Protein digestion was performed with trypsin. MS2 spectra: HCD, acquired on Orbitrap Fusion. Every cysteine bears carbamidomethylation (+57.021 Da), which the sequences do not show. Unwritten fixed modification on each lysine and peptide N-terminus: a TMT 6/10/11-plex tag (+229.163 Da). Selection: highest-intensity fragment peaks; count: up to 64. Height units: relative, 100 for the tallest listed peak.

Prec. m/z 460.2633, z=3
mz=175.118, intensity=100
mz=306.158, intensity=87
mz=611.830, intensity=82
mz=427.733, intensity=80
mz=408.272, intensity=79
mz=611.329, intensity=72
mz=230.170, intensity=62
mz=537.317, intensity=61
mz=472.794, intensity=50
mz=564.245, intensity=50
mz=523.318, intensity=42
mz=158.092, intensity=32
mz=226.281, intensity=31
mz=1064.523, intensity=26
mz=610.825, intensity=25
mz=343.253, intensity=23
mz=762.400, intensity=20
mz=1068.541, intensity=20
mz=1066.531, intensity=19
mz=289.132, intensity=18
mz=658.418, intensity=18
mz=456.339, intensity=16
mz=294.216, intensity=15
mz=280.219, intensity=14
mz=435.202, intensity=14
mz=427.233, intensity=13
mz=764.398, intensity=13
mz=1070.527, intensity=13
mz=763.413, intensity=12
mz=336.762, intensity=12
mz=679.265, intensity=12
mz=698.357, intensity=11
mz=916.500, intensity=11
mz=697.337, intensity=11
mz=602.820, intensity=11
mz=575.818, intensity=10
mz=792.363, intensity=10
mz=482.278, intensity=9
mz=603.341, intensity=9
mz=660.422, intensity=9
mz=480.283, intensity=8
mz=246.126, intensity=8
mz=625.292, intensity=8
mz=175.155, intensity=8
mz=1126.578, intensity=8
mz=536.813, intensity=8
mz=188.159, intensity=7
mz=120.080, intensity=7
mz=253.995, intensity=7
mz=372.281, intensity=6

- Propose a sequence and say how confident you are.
  KLDEEMR (prob. 0.99)

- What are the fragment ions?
  158.092 (y1-17), 175.118 (y1), 230.170 (tag ion), 289.132 (y2-17), 294.216 (b1^2), 306.158 (y2), 408.272 (b3^2), 435.202 (y3), 472.794 (b4^2), 537.317 (b5^2), 564.245 (y4), 679.265 (y5), 792.363 (y6)

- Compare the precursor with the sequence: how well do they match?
  Calculation gives m/z 460.2637, hence an error of -0.8 ppm.

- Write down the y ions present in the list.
  y1, y2, y3, y4, y5 and y6.

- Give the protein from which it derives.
  Chromatin-remodeling ATPase INO80 (INO80, Q9ULG1), residues 370 to 376.

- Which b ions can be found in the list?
  b1, b3, b4 and b5.